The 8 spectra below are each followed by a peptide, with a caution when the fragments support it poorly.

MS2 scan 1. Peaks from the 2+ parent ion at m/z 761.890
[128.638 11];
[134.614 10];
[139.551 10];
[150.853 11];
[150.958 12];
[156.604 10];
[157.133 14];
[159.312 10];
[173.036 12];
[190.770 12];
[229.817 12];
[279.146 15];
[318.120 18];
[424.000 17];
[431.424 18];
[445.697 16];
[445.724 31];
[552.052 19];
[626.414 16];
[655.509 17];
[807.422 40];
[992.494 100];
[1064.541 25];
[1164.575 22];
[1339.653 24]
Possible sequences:
1) ALSSTAANGSIATGSSK	0.60
Neutral mass: 1521.765 Da
Ion assignments:
[128.638 11] [unassigned];
[134.614 10] [unassigned];
[139.551 10] [unassigned];
[150.853 11] [unassigned];
[150.958 12] [unassigned];
[156.604 10] [unassigned];
[157.133 14] [a2];
[159.312 10] [unassigned];
[173.036 12] [unassigned];
[190.770 12] [unassigned];
[229.817 12] [unassigned];
[279.146 15] [unassigned];
[318.120 18] [unassigned];
[424.000 17] [unassigned];
[431.424 18] [unassigned];
[445.697 16] [unassigned];
[445.724 31] [unassigned];
[552.052 19] [unassigned];
[626.414 16] [unassigned];
[655.509 17] [unassigned];
[807.422 40] [y9];
[992.494 100] [y11];
[1064.541 25] [unassigned];
[1164.575 22] [y13];
[1339.653 24] [unassigned]

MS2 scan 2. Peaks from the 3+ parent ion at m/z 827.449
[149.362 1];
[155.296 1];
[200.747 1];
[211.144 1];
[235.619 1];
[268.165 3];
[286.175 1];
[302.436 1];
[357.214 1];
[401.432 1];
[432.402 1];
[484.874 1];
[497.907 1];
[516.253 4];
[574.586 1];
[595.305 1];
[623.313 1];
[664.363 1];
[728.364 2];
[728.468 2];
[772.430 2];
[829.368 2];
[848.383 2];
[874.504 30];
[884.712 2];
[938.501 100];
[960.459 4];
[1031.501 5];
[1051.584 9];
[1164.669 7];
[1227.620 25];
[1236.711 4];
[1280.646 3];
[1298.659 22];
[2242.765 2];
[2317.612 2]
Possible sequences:
1) TSSSDQLQIALTAILPIAM[Oxidation]SIYK	0.90
Backbone bonds with an ion: 6 of 22; Neutral mass: 2479.325 Da
Ion assignments:
[149.362 1] [unassigned];
[155.296 1] [unassigned];
[200.747 1] [unassigned];
[211.144 1] [int(LP)];
[235.619 1] [unassigned];
[268.165 3] [int(ALT-18)];
[286.175 1] [int(ALT)];
[302.436 1] [unassigned];
[357.214 1] [int(ALTA)];
[401.432 1] [unassigned];
[432.402 1] [unassigned];
[484.874 1] [unassigned];
[497.907 1] [unassigned];
[516.253 4] [unassigned];
[574.586 1] [unassigned];
[595.305 1] [unassigned];
[623.313 1] [unassigned];
[664.363 1] [y6-64];
[728.364 2] [y6];
[728.468 2] [unassigned];
[772.430 2] [unassigned];
[829.368 2] [b8-18];
[848.383 2] [unassigned];
[874.504 30] [y8-64];
[884.712 2] [unassigned];
[938.501 100] [y8];
[960.459 4] [b9];
[1031.501 5] [b10];
[1051.584 9] [y9];
[1164.669 7] [y10];
[1227.620 25] [b12-18];
[1236.711 4] [unassigned];
[1280.646 3] [unassigned];
[1298.659 22] [b13-18];
[2242.765 2] [unassigned];
[2317.612 2] [unassigned]

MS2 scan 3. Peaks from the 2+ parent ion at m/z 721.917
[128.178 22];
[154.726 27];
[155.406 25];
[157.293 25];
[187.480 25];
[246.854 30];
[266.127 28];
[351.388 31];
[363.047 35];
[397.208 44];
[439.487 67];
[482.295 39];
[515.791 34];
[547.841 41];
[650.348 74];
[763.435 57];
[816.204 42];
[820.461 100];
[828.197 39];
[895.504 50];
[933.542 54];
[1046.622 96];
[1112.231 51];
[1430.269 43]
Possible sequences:
1) APEVILGLPYDKK	0.90
Backbone bonds with an ion: 5 of 12; Neutral mass: 1441.819 Da
Ion assignments:
[128.178 22] [unassigned];
[154.726 27] [unassigned];
[155.406 25] [unassigned];
[157.293 25] [unassigned];
[187.480 25] [unassigned];
[246.854 30] [unassigned];
[266.127 28] [unassigned];
[351.388 31] [unassigned];
[363.047 35] [unassigned];
[397.208 44] [b4];
[439.487 67] [unassigned];
[482.295 39] [unassigned];
[515.791 34] [unassigned];
[547.841 41] [unassigned];
[650.348 74] [y5];
[763.435 57] [y6];
[816.204 42] [unassigned];
[820.461 100] [y7];
[828.197 39] [unassigned];
[895.504 50] [unassigned];
[933.542 54] [y8];
[1046.622 96] [y9];
[1112.231 51] [unassigned];
[1430.269 43] [unassigned]

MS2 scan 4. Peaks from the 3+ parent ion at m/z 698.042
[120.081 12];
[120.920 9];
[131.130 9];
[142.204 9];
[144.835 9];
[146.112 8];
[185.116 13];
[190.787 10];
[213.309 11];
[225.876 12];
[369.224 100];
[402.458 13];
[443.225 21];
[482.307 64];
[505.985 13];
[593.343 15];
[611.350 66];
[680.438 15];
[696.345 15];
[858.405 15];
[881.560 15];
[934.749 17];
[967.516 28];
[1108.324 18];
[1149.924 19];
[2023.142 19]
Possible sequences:
1) ELAFQYIFIDQLELPPR	0.90
Backbone bonds with an ion: 4 of 16; Source protein: DNA-directed RNA polymerase subunit alpha (rpoA, P56762); Location: 268-284; Organism: Arabidopsis thaliana; Neutral mass: 2091.104 Da
Ion assignments:
[120.081 12] [F immonium];
[120.920 9] [unassigned];
[131.130 9] [unassigned];
[142.204 9] [unassigned];
[144.835 9] [unassigned];
[146.112 8] [unassigned];
[185.116 13] [y3^2+];
[190.787 10] [unassigned];
[213.309 11] [unassigned];
[225.876 12] [unassigned];
[369.224 100] [y3];
[402.458 13] [unassigned];
[443.225 21] [b4-18];
[482.307 64] [y4];
[505.985 13] [unassigned];
[593.343 15] [y5-18];
[611.350 66] [y5];
[680.438 15] [unassigned];
[696.345 15] [unassigned];
[858.405 15] [unassigned];
[881.560 15] [unassigned];
[934.749 17] [unassigned];
[967.516 28] [y8];
[1108.324 18] [unassigned];
[1149.924 19] [unassigned];
[2023.142 19] [unassigned]

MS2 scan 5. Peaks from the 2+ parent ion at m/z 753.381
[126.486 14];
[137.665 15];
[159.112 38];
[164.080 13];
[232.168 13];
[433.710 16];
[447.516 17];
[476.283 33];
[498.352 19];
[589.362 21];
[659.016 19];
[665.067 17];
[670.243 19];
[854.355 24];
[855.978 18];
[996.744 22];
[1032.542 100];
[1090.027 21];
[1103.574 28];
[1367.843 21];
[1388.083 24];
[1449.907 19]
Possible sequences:
1) SVDTAGNSNAITISR	0.90
Backbone bonds with an ion: 4 of 14; Neutral mass: 1504.747 Da
Ion assignments:
[126.486 14] [unassigned];
[137.665 15] [unassigned];
[159.112 38] [a2];
[164.080 13] [unassigned];
[232.168 13] [unassigned];
[433.710 16] [unassigned];
[447.516 17] [unassigned];
[476.283 33] [y4];
[498.352 19] [unassigned];
[589.362 21] [y5];
[659.016 19] [unassigned];
[665.067 17] [unassigned];
[670.243 19] [unassigned];
[854.355 24] [unassigned];
[855.978 18] [unassigned];
[996.744 22] [unassigned];
[1032.542 100] [y10];
[1090.027 21] [unassigned];
[1103.574 28] [y11];
[1367.843 21] [unassigned];
[1388.083 24] [unassigned];
[1449.907 19] [unassigned]

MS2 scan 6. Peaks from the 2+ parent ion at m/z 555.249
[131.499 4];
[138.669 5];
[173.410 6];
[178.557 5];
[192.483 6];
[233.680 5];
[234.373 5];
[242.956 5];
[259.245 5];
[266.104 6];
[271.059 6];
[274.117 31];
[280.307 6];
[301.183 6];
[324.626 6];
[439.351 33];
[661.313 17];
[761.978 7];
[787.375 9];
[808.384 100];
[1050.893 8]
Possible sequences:
1) DWFEDELR	0.90
Backbone bonds with an ion: 2 of 7; Neutral mass: 1108.483 Da
Ion assignments:
[131.499 4] [unassigned];
[138.669 5] [unassigned];
[173.410 6] [unassigned];
[178.557 5] [unassigned];
[192.483 6] [unassigned];
[233.680 5] [unassigned];
[234.373 5] [unassigned];
[242.956 5] [unassigned];
[259.245 5] [unassigned];
[266.104 6] [unassigned];
[271.059 6] [unassigned];
[274.117 31] [a2];
[280.307 6] [unassigned];
[301.183 6] [unassigned];
[324.626 6] [unassigned];
[439.351 33] [unassigned];
[661.313 17] [y5];
[761.978 7] [unassigned];
[787.375 9] [unassigned];
[808.384 100] [y6];
[1050.893 8] [unassigned]

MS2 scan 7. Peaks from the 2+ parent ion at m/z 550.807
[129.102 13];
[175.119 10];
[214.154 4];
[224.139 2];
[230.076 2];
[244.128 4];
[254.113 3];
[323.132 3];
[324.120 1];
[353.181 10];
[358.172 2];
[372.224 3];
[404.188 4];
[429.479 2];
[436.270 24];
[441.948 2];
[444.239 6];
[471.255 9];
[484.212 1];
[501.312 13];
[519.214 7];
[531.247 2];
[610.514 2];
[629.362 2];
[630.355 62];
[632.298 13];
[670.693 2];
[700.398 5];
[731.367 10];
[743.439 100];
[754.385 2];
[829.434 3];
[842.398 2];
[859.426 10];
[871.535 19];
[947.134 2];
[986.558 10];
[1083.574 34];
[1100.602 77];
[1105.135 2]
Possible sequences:
1) NDKIENIVR	0.99
Backbone bonds with an ion: 6 of 8; Source protein: Protein TIC 214 (TIC214, P56785); Location: 370-378; Organism: Arabidopsis thaliana; Neutral mass: 1099.599 Da
Ion assignments:
[129.102 13] [unassigned];
[175.119 10] [y1];
[214.154 4] [unassigned];
[224.139 2] [unassigned];
[230.076 2] [b2];
[244.128 4] [int(DK)];
[254.113 3] [unassigned];
[323.132 3] [unassigned];
[324.120 1] [unassigned];
[353.181 10] [unassigned];
[358.172 2] [b3];
[372.224 3] [y6^2+];
[404.188 4] [unassigned];
[429.479 2] [unassigned];
[436.270 24] [y7^2+];
[441.948 2] [unassigned];
[444.239 6] [unassigned];
[471.255 9] [b4];
[484.212 1] [unassigned];
[501.312 13] [y4];
[519.214 7] [unassigned];
[531.247 2] [unassigned];
[610.514 2] [unassigned];
[629.362 2] [unassigned];
[630.355 62] [y5];
[632.298 13] [unassigned];
[670.693 2] [unassigned];
[700.398 5] [unassigned];
[731.367 10] [unassigned];
[743.439 100] [y6];
[754.385 2] [unassigned];
[829.434 3] [unassigned];
[842.398 2] [unassigned];
[859.426 10] [unassigned];
[871.535 19] [y7];
[947.134 2] [unassigned];
[986.558 10] [y8];
[1083.574 34] [unassigned];
[1100.602 77] [parent];
[1105.135 2] [unassigned]

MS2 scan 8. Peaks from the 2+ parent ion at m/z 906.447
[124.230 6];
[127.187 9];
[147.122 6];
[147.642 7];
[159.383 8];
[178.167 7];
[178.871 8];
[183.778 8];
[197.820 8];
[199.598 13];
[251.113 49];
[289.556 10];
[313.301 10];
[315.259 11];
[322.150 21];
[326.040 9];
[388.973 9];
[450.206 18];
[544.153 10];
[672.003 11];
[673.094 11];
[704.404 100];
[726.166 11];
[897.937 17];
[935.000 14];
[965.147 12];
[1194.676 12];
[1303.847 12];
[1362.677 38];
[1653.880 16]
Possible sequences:
1) [Acetyl]-AHAQTTEGASQVVESVR	0.60
Neutral mass: 1810.879 Da
Ion assignments:
[124.230 6] [unassigned];
[127.187 9] [unassigned];
[147.122 6] [unassigned];
[147.642 7] [unassigned];
[159.383 8] [unassigned];
[178.167 7] [unassigned];
[178.871 8] [unassigned];
[183.778 8] [unassigned];
[197.820 8] [unassigned];
[199.598 13] [unassigned];
[251.113 49] [b2];
[289.556 10] [unassigned];
[313.301 10] [unassigned];
[315.259 11] [unassigned];
[322.150 21] [b3];
[326.040 9] [unassigned];
[388.973 9] [unassigned];
[450.206 18] [b4];
[544.153 10] [unassigned];
[672.003 11] [unassigned];
[673.094 11] [unassigned];
[704.404 100] [unassigned];
[726.166 11] [unassigned];
[897.937 17] [parent-17^2+];
[935.000 14] [unassigned];
[965.147 12] [unassigned];
[1194.676 12] [unassigned];
[1303.847 12] [unassigned];
[1362.677 38] [y13];
[1653.880 16] [unassigned]

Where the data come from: This sample is of Arabidopsis thaliana origin. Co-immunoprecipitation with anti-YFP beads coupled to shotgun proteomics was used to identify proteins bound to the plastid protein MKIP1 in Arabidopsis lines expressing MKIP1-YFP, with untransformed wild-type (Col-0) plants as controls. Three independent experiments with multiple replicate plants were analysed separately. The digestion used trypsin. The peptides were measured on Q Exactive. Fragments with a clear isotope pattern were recalculated as singly charged ions.